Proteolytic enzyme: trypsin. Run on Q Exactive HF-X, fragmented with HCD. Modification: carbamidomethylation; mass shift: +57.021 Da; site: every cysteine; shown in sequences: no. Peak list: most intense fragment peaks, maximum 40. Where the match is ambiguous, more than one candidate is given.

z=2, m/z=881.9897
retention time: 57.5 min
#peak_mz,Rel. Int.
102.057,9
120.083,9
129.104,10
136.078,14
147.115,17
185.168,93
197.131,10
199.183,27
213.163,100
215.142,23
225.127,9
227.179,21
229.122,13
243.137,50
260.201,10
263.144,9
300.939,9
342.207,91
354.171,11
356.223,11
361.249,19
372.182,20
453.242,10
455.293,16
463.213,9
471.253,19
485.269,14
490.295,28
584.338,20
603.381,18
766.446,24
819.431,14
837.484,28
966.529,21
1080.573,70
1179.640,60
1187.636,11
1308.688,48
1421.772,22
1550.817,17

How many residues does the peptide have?
Residue count: 15.

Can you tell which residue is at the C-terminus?
Lysine, K.

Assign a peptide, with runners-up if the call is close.
VLELEVNEAYIETLK (confidence 0.99)

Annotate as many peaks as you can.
{"102.057": "imm(E)", "129.104": "y1-H2O", "136.078": "imm(Y)", "147.115": "y1", "185.168": "a2", "197.131": "int(TL-H2O)", "213.163": "b2", "215.142": "int(TL)", "225.127": "int(LE-H2O)", "229.122": "int(EV)", "243.137": "int(LE)", "260.201": "y2", "342.207": "b3", "354.171": "int(ELE-H2O)", "356.223": "int(LEL)", "361.249": "y3", "372.182": "int(ELE)", "455.293": "b4", "471.253": "int(ELEV)", "485.269": "int(LELE)", "490.295": "y4", "584.338": "b5", "603.381": "y5", "766.446": "y6", "837.484": "y7", "966.529": "y8", "1080.573": "y9", "1179.640": "y10", "1308.688": "y11", "1421.772": "y12", "1550.817": "y13"}

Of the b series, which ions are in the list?
b2, b3, b4 and b5.

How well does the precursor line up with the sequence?
Taking 881.9773 as the calculated m/z, the error equals +14.1 ppm.

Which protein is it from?
5-deoxy-glucuronate isomerase (iolB, A0A2X0RZX5, Brochothrix thermosphacta), residues 33 to 47.